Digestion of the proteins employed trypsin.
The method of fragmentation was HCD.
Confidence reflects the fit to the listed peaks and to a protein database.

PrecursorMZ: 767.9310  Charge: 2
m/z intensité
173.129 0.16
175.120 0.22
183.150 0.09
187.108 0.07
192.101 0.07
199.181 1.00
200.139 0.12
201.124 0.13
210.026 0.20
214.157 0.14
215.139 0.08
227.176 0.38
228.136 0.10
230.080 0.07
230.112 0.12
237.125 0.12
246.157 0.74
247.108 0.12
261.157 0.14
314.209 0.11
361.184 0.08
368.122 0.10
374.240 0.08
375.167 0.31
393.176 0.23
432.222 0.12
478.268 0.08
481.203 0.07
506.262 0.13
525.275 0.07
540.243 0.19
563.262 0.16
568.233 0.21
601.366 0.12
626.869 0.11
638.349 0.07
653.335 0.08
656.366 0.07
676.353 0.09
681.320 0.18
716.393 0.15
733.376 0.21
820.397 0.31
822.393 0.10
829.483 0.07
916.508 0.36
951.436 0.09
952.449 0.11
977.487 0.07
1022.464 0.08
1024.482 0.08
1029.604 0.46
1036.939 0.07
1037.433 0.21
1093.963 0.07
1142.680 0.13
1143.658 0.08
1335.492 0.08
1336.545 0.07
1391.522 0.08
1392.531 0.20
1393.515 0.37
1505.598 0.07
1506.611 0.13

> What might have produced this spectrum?
YTQIISIDNILNK
Estimated confidence: 99%

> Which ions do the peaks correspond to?
- 237.125: a2
- 247.108: b2-18
- 261.157: y2
- 314.209: int(IIS)
- 374.240: y3
- 375.167: b3-18
- 393.176: b3
- 478.268: a4
- 506.262: b4
- 601.366: y5
- 626.869: y11-18^2+
- 716.393: y6
- 829.483: y7
- 916.508: y8
- 1029.604: y9
- 1142.680: y10

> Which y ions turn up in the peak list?
y2, y3, y5, y6, y7, y8, y9 and y10.

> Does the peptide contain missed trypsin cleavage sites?
No.